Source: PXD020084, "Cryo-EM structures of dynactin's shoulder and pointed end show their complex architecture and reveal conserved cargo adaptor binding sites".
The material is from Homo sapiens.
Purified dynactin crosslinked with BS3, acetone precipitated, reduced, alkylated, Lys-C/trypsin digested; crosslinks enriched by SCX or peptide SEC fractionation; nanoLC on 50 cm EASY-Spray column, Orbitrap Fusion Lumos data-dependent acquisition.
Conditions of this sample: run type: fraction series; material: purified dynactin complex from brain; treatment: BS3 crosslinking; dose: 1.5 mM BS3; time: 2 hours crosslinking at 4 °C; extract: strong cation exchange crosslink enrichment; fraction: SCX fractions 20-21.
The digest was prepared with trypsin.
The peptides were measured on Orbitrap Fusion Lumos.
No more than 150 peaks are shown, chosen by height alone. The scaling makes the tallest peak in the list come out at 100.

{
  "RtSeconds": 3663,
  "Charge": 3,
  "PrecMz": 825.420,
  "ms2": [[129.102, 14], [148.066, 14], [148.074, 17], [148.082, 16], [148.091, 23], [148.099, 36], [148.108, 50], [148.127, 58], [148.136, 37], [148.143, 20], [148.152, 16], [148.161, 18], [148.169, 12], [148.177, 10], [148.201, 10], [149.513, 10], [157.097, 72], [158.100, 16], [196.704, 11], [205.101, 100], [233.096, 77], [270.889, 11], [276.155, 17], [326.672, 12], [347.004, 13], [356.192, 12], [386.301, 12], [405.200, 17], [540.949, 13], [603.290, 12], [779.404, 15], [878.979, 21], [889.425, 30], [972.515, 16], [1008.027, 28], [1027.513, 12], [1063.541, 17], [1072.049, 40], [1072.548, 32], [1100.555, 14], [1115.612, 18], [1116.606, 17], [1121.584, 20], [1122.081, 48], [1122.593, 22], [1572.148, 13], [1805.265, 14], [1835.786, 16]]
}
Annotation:
- y2, 276.155
- y3, 405.200
- y7, 889.425
- y9, 1115.612
- y14++, 878.979
- y18++, 1072.049
- y19++, 1121.584
- b2, 233.096
- b6, 603.290
- y1-H2O, 129.102
- y18-NH3++, 1063.541
- a2, 205.101
- int LNQ, 356.192
- y18++ M+1, 1072.548
- y9 M+1, 1116.606
- y19++ M+1, 1122.081
- y19++ M+2, 1122.593
Likeliest peptide: TMVEAADREKVELLNQLEEEK
Est. probability: 0.90
Modified residues: none
Molecular formula: C104H176N28O39S
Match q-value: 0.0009
Order not shown by the fragments: T1-M2, E4-A6, R8-E12, N15-E18, E20-K21